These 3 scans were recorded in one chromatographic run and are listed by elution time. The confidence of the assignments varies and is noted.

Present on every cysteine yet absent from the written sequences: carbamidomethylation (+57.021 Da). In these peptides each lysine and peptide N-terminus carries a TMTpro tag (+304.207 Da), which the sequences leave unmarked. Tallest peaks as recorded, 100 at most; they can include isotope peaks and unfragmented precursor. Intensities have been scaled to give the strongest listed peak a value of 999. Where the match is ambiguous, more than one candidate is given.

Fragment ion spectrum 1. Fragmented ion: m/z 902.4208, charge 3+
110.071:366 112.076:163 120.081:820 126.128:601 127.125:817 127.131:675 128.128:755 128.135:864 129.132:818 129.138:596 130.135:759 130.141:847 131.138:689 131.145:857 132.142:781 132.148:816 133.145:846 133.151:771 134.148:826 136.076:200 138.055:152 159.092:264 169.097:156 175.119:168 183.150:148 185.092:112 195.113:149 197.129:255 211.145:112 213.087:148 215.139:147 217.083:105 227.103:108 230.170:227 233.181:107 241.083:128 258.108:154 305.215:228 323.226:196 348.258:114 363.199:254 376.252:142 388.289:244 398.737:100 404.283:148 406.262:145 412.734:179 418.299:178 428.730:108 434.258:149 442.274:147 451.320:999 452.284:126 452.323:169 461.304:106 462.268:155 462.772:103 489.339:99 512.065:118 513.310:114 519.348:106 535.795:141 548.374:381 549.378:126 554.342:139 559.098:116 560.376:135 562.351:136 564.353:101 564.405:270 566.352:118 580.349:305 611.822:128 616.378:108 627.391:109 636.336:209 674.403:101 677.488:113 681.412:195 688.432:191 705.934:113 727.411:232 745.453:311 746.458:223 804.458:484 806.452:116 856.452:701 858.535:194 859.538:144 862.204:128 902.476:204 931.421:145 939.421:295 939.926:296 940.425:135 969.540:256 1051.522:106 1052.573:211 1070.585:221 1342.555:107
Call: FQFELTLEEDGES(ph)DTEK (confidence 90%)
Explained peaks: 120.08 (immonium F); 126.13 (reporter); 127.13 (reporter); 127.13 (reporter); 128.13 (reporter); 128.14 (reporter); 129.13 (reporter); 129.14 (reporter); 130.14 (reporter); 130.14 (reporter); 131.14 (reporter); 131.15 (reporter); 132.14 (reporter); 132.15 (reporter); 133.15 (reporter); 133.15 (reporter); 134.15 (reporter); 305.22 (cleaved tag); 451.32 (y1); 452.28 (b1); 452.32 (y1 13C); 562.35 (y2-H2O); 681.41 (y3); 727.41 (b3); 856.45 (b4); 969.54 (b5); 1051.52 (y7-H3PO4); 1052.57 (b6-H2O); 1070.59 (b6)

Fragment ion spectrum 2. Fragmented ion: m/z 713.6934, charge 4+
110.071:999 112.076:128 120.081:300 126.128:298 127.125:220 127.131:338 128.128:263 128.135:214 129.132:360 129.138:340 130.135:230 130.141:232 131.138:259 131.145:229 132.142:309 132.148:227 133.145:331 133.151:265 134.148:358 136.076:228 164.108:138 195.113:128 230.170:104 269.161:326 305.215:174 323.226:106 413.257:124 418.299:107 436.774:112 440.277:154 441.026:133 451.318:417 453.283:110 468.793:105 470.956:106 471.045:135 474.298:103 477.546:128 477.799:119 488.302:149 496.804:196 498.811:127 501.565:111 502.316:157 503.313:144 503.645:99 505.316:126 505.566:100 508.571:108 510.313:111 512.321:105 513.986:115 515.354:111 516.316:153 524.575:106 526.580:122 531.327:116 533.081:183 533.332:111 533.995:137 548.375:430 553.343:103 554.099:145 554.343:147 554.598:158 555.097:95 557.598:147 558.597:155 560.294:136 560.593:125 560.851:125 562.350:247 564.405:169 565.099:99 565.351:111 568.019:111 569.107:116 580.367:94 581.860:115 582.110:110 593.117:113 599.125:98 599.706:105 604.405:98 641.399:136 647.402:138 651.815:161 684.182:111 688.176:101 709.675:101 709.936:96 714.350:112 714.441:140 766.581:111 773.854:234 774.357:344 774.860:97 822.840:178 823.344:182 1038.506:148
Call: unassigned

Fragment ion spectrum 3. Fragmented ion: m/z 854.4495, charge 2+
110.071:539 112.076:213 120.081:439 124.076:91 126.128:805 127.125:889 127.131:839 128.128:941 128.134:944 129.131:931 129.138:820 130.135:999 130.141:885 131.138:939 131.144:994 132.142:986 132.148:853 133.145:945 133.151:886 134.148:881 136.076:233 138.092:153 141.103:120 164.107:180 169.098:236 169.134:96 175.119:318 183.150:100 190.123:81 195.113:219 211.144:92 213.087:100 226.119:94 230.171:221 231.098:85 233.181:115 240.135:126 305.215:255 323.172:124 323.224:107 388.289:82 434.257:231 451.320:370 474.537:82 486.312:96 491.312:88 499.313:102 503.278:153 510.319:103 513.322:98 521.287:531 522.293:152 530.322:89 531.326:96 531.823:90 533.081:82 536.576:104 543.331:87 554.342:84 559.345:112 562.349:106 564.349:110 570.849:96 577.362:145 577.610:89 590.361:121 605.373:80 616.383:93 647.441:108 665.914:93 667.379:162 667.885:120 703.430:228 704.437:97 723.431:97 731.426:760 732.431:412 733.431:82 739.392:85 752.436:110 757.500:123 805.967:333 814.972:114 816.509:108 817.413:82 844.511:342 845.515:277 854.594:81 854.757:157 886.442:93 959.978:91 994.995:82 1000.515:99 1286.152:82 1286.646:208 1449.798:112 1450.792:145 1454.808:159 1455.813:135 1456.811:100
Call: SEPLLMS(ph)DK (confidence 75%) or anything else (confidence 25%)
Explained peaks: 126.13 (reporter); 127.13 (reporter); 127.13 (reporter); 128.13 (reporter); 128.13 (reporter); 129.13 (reporter); 129.14 (reporter); 130.14 (reporter); 130.14 (reporter); 131.14 (reporter); 131.14 (reporter); 132.14 (reporter); 132.15 (reporter); 133.15 (reporter); 133.15 (reporter); 134.15 (reporter); 305.22 (cleaved tag); 451.32 (y1); 503.28 (b2-H2O); 521.29 (b2); 522.29 (b2 13C); 703.43 (a4); 704.44 (a4 13C); 731.43 (b4); 732.43 (b4 13C); 733.43 (b4 13C2); 844.51 (b5); 845.52 (b5 13C)

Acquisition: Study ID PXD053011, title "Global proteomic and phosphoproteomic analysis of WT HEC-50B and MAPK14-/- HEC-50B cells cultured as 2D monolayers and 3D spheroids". The sample derives from Homo sapiens. The study asks how 3D spheroid culture, which mimics malignant peritoneal effusion, changes the proteome and phosphoproteome of high grade endometrial carcinoma cells, and whether the kinase MAPK14 (p38a) is needed for these changes. Wild type and MAPK14 knockout HEC-50B cells were grown as 2D monolayers or 3D spheroids for 12 days in biological triplicate, then TMTpro 16plex labelled and pooled. These runs are the phosphopeptide-enriched fractions of the pooled plex. Conditions of this sample: strain: HEC-50B; material: cells; time: 12 days culture; extract: phosphopeptides (Fe-NTA enrichment); mixed conditions: wild type and MAPK14 knockout, 2D monolayer and 3D spheroid; fraction: 4. Cleavage enzyme: trypsin. Acquisition details: instrument Orbitrap Exploris 480, fragmentation HCD.